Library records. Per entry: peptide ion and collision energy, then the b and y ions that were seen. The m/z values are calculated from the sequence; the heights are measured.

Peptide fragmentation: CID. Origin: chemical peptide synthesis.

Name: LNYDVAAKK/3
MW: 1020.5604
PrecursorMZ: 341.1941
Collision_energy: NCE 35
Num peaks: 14
147.113 2 y1
209.145 5 y4²⁺
228.134 15 b2
258.679 30 y5²⁺
316.192 4 y6²⁺
346.245 6 y3
397.724 100 y7²⁺
417.282 11 y4
438.235 3 b8²⁺
454.745 85 y8²⁺
506.225 9 b4
516.350 3 y5
605.293 3 b5
631.377 2 y6

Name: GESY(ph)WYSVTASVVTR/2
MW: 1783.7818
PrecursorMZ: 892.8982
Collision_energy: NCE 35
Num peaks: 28
276.167 2 y2
375.235 17 y3
416.748 3 y8²⁺
460.264 2 y9²⁺
474.303 9 y4
517.133 6 b4
561.336 35 y5
632.373 26 y6
634.835 3 y11²⁺
703.212 12 b5
733.420 100 y7
756.350 3 y12²⁺
799.866 9 y13²⁺
832.489 21 y8
864.387 22 y14²⁺
866.276 29 b6
919.521 49 y9
953.308 7 b7
1052.376 27 b8
1082.584 35 y10
1153.424 9 b9
1224.461 11 b10
1268.663 20 y11
1311.493 6 b11
1410.561 6 b12
1509.630 5 b13
1511.693 3 y12
1610.677 3 b14

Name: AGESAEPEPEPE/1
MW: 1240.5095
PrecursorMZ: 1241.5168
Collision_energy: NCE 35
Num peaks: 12
471.209 20 y4
545.220 8 b6
642.273 2 b7
697.304 100 y6
771.316 57 b8
826.346 8 y7
868.368 2 b9
897.384 5 y8
984.416 7 y9
997.411 84 b10
1094.464 6 b11
1113.458 3 y10

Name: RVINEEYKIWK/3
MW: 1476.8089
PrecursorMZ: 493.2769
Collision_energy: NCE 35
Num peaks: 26
147.113 6 y1
185.134 2 b3²⁺
242.156 2 b4²⁺
256.177 8 b2
287.689 6 y4²⁺
306.677 3 b5²⁺
333.192 23 y2
369.261 100 b3
371.198 2 b6²⁺
433.742 10 y6²⁺
446.276 40 y3
452.730 1 b7²⁺
483.304 38 b4
516.777 4 b8²⁺
555.285 6 y8²⁺
573.319 39 b9²⁺
574.371 24 y4
612.346 73 b5
661.361 3 y10²⁺
666.359 22 b10²⁺
737.434 42 y5
741.389 59 b6
866.477 10 y6
904.452 22 b7
995.520 2 y7
1032.547 9 b8

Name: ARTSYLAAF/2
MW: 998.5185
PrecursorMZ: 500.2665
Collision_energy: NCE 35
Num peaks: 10
166.086 28 y1
237.123 22 y2
308.160 6 y3
382.208 14 b7²⁺
417.727 100 b8²⁺
421.245 5 y4
579.289 6 b5
692.373 15 b6
763.410 40 b7
834.447 77 b8

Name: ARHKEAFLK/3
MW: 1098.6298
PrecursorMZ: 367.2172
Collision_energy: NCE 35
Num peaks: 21
147.113 19 y1
183.106 5 b3²⁺
228.146 21 b2
239.655 3 y4²⁺
247.153 85 b4²⁺
260.197 15 y2
304.176 7 y5²⁺
311.675 71 b5²⁺
347.193 22 b6²⁺
368.224 2 y6²⁺
407.265 13 y3
420.727 31 b7²⁺
436.753 23 y7²⁺
477.269 98 b8²⁺
478.302 100 y4
493.299 16 b4
514.804 4 y8²⁺
607.345 45 y5
622.342 6 b5
693.379 2 b6
735.440 4 y6

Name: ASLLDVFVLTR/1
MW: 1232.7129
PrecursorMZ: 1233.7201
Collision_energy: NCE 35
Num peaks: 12
389.251 1 y3
488.319 2 y4
500.271 2 b5
599.340 2 b6
635.388 4 y5
734.456 100 y6
746.408 4 b7
845.477 4 b8
849.483 5 y7
962.567 1 y8
1075.651 3 y9
1162.683 1 y10

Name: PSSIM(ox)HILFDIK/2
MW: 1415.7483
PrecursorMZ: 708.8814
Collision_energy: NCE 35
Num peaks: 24
260.197 54 y2
272.124 4 b3
375.224 12 y3
385.208 4 b4
448.239 4 b8²⁺
516.781 4 y8²⁺
521.773 2 b9²⁺
522.292 21 y4
532.244 5 b5
579.287 46 b10²⁺
616.839 30 y10²⁺
635.376 39 y5
660.355 23 y11²⁺
669.302 12 b6
748.460 12 y6
782.387 25 b7
885.519 27 y7
895.471 21 b8
1032.555 23 y8
1042.539 16 b9
1145.639 4 y9
1157.566 100 b10
1232.671 4 y10
1270.650 18 b11

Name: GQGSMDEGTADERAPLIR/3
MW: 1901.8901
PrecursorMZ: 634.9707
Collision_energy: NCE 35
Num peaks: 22
186.087 4 b2
243.109 3 b3
330.141 2 b4
363.243 3 y6²⁺
427.764 50 y7²⁺
461.181 2 b5
485.277 3 y8²⁺
498.340 2 y4
520.796 7 y9²⁺
569.377 3 y5
571.320 5 y10²⁺
576.208 5 b6
599.831 33 y11²⁺
664.352 16 y12²⁺
703.286 2 b14²⁺
705.251 2 b7
721.865 50 y13²⁺
787.386 24 y14²⁺
830.902 15 y15²⁺
854.521 1 y7
859.412 100 y16²⁺
1049.384 3 b11

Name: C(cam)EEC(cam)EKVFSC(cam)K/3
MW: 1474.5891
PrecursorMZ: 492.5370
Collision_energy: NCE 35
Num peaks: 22
271.126 5 y4²⁺
290.081 12 b2
307.143 1 y2
320.660 5 y5²⁺
384.707 11 y6²⁺
394.175 20 y3
418.649 4 b6²⁺
419.123 8 b3
449.229 4 y7²⁺
468.184 11 b7²⁺
529.244 28 y8²⁺
541.244 57 y4
541.718 11 b8²⁺
579.154 3 b4
585.234 47 b9²⁺
593.765 100 y9²⁺
640.312 25 y5
658.286 23 y10²⁺
665.249 1 b10²⁺
708.196 11 b5
768.407 1 y6
836.291 7 b6

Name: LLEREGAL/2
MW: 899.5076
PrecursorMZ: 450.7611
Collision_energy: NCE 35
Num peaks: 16
132.102 4 y1
203.139 3 y2
227.175 28 b2
260.160 1 y3
337.677 1 y6²⁺
356.218 4 b3
385.214 15 b7²⁺
389.203 3 y4
394.219 7 y7²⁺
512.319 5 b4
545.304 12 y5
641.362 5 b5
674.347 100 y6
698.383 5 b6
769.420 34 b7
787.431 9 y7

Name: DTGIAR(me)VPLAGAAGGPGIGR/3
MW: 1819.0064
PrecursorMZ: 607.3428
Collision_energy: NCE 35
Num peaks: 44
217.082 1 b2
232.140 10 y2
250.153 3 y5²⁺
278.664 1 y6²⁺
314.674 1 b6²⁺
342.693 5 y8²⁺
345.224 3 y3
378.212 3 y9²⁺
387.187 2 b4
402.246 2 y4
406.722 6 y10²⁺
412.735 1 b8²⁺
442.241 5 y11²⁺
458.225 1 b5
469.277 3 b9²⁺
499.299 40 y5
504.795 20 b10²⁺
533.306 11 b11²⁺
547.309 8 y13²⁺
556.320 57 y6
568.825 100 b12²⁺
596.844 4 y14²⁺
613.342 71 y7
628.341 3 b6
632.854 94 b14²⁺
661.365 70 b15²⁺
681.902 2 y15²⁺
684.379 34 y8
709.891 1 b16²⁺
717.420 11 y16²⁺
727.410 6 b7
738.402 5 b17²⁺
755.416 4 y9
773.962 1 y17²⁺
794.944 44 b18²⁺
802.473 8 y18²⁺
812.437 11 y10
823.455 4 b19²⁺
883.474 2 y11
937.547 3 b9
1008.584 5 b10
1065.605 3 b11
1136.642 2 b12
1321.722 1 b15